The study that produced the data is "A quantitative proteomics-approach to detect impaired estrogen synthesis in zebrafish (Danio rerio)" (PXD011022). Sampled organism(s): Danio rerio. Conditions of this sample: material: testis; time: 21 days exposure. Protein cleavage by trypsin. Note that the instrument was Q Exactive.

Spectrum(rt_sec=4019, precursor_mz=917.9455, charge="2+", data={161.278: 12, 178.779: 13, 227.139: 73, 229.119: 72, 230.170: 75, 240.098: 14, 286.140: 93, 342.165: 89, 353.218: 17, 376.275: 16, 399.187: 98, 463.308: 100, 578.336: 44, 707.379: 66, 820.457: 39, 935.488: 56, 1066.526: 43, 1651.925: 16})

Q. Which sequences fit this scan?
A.
* [Acetyl]-ALDGIEQMDIEDSK[TMT6plex] (confidence 99%)

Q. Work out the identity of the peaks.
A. 227.14 = b2 | 229.12 = internal LD | 230.17 = intact tag | 286.14 = internal LDG | 342.17 = b3 | 376.28 = y1 | 399.19 = b4 | 463.31 = y2 | 578.34 = y3 | 707.38 = y4 | 820.46 = y5 | 935.49 = y6 | 1066.53 = y7

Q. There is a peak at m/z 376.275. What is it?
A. What appears at m/z 376.275 is y1, namely the last residue (K), charge 1+.

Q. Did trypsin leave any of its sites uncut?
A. Missed sites: 0.